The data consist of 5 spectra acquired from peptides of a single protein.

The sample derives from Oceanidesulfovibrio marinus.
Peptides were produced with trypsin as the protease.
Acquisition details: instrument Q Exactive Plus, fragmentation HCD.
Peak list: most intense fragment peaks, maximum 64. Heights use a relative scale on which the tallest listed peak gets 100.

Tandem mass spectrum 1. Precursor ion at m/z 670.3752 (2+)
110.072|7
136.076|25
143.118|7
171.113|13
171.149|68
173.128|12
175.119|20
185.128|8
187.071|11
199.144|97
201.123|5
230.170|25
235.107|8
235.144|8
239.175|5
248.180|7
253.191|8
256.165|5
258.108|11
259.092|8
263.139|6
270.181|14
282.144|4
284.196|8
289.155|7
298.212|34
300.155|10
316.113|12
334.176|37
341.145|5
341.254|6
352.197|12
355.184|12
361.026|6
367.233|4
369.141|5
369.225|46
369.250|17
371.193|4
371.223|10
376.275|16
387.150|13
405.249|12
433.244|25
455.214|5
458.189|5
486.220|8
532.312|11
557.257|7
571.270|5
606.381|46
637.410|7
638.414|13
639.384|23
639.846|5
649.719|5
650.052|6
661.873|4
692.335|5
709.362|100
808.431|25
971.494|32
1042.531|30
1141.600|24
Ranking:
1. VVVAYVPNEPPR	0.99
Assigned peaks:
m/z 175.119: y1
m/z 369.225: y3
m/z 709.362: y6
m/z 355.184: y6^2
m/z 808.431: y7
m/z 971.494: y8
m/z 1042.531: y9
m/z 1141.600: y10
m/z 199.144: b2
m/z 298.212: b3
m/z 369.250: b4
m/z 532.312: b5
m/z 352.197: y3-17
m/z 692.335: y6-17
m/z 171.149: a2
m/z 341.254: a4
m/z 143.118: int(VA-28)
m/z 171.113: int(VA)
m/z 235.107: int(AY)
m/z 235.144: int(YV-28)
m/z 263.139: int(YV)
m/z 270.181: int(VVA)
m/z 334.176: int(VAY)
m/z 341.145: int(PNE)
m/z 433.244: int(VVAY)
m/z 136.076: immonium Y

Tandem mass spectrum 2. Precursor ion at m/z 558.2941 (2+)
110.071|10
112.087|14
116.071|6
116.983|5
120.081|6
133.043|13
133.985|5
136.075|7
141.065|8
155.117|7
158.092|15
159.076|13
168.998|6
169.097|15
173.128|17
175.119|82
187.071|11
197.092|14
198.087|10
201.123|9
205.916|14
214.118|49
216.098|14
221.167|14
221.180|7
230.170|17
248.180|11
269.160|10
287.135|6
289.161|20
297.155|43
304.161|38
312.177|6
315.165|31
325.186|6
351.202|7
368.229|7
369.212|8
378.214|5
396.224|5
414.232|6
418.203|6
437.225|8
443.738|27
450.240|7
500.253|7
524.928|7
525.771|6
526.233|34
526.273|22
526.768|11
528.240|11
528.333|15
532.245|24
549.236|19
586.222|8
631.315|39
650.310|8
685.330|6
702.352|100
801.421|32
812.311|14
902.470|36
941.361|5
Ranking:
1. VNTVAVNENR	0.99
Assigned peaks:
m/z 175.119: y1
m/z 289.161: y2
m/z 418.203: y3
m/z 532.245: y4
m/z 631.315: y5
m/z 702.352: y6
m/z 801.421: y7
m/z 902.470: y8
m/z 214.118: b2
m/z 315.165: b3
m/z 414.232: b4
m/z 158.092: y1-17
m/z 685.330: y6-17
m/z 197.092: b2-17
m/z 297.155: b3-18
m/z 396.224: b4-18
m/z 173.128: int(TV-28)
m/z 198.087: int(NT-18)
m/z 201.123: int(TV)
m/z 216.098: int(NT)
m/z 112.087: immonium R-17

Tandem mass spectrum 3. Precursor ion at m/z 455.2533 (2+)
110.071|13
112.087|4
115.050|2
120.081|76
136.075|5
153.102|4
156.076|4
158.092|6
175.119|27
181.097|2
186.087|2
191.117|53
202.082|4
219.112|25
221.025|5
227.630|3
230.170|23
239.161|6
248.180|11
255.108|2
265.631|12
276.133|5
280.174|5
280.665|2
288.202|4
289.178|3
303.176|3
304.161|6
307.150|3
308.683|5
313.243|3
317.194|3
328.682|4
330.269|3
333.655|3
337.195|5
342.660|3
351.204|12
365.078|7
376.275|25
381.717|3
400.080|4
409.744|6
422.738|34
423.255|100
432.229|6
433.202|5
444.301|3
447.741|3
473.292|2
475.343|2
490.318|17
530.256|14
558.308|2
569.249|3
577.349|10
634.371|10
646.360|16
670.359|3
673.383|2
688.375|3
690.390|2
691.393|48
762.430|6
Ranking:
1. FAGGSNK(+229.16)	0.99
Assigned peaks:
m/z 376.275: y1
m/z 490.318: y2
m/z 577.349: y3
m/z 634.371: y4
m/z 691.393: y5
m/z 762.430: y6
m/z 381.717: y6^2
m/z 219.112: b2
m/z 276.133: b3
m/z 473.292: y2-17
m/z 308.683: y4-18^2
m/z 673.383: y5-18
m/z 337.195: y5-18^2
m/z 191.117: a2
m/z 115.050: int(GG)
m/z 186.087: int(AGG)
m/z 202.082: int(SN)
m/z 120.081: immonium F
m/z 230.170: whole tag

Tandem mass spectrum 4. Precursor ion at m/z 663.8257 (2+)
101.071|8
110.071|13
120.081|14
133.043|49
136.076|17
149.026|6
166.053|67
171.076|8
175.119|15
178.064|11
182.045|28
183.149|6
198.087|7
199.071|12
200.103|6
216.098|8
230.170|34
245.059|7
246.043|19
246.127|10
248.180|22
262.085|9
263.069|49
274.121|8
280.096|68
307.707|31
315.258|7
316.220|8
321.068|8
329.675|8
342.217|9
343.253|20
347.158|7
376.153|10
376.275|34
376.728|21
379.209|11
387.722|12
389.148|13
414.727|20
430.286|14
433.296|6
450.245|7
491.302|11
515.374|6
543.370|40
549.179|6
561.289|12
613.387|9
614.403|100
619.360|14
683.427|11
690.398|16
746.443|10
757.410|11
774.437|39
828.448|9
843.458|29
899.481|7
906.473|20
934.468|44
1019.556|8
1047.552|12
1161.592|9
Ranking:
1. (+229.16)-ISLAC(+57.02)C(+57.02)LNM(+15.99)	0.99
Assigned peaks:
m/z 166.053: y1
m/z 280.096: y2
m/z 343.253: b1
m/z 430.286: b2
m/z 543.370: b3
m/z 614.403: b4
m/z 774.437: b5
m/z 934.468: b6
m/z 1047.552: b7
m/z 1161.592: b8
m/z 216.098: y2-64
m/z 262.085: y2-18
m/z 263.069: y2-17
m/z 376.153: y3-17
m/z 315.258: a1
m/z 515.374: a3
m/z 746.443: a5
m/z 906.473: a6
m/z 1019.556: a7
m/z 246.127: int(C(+57.02)L-28)
m/z 274.121: int(C(+57.02)L)
m/z 321.068: int(C(+57.02)C(+57.02))
m/z 133.043: immonium C(cam)
m/z 230.170: whole tag

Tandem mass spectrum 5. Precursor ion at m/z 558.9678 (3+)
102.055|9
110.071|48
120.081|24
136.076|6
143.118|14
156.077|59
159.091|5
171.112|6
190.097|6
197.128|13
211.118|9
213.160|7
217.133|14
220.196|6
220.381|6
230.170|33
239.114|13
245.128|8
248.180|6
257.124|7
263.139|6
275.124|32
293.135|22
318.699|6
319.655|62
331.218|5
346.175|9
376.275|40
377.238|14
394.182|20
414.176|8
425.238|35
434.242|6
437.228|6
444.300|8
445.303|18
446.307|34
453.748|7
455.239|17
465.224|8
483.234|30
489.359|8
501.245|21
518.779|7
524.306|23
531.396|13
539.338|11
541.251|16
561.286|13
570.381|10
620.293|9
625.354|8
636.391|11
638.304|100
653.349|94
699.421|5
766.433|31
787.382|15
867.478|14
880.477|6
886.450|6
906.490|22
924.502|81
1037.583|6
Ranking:
1. (+229.16)-FFELTGIPFTHH	0.99
Assigned peaks:
m/z 156.077: y1
m/z 293.135: y2
m/z 394.182: y3
m/z 541.251: y4
m/z 638.304: y5
m/z 319.655: y5^2
m/z 377.238: b1
m/z 524.306: b2
m/z 653.349: b3
m/z 766.433: b4
m/z 867.478: b5
m/z 924.502: b6
m/z 1037.583: b7
m/z 275.124: y2-18
m/z 620.293: y5-18
m/z 906.490: b6-18
m/z 625.354: a3
m/z 143.118: int(GI-28)
m/z 171.112: int(GI)
m/z 211.118: int(TH-28)
m/z 217.133: int(PF-28)
m/z 239.114: int(TH)
m/z 245.128: int(PF)
m/z 346.175: int(PFT)
m/z 483.234: int(PFTH)
m/z 102.055: immonium E
m/z 110.071: immonium H
m/z 120.081: immonium F
m/z 230.170: whole tag

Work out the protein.
Dissimilatory-type sulfite reductase subunit beta (dsrB, A0A6P1ZKV4).

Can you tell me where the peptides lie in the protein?
FAGGSNK (123-129), ISLACCLNM (184-192), VNTVAVNENR (248-257), VVVAYVPNEPPR (301-312), FFELTGIPFTHH (349-360).

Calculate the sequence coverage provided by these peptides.
Coverage: 50 of 386 residues, 13%.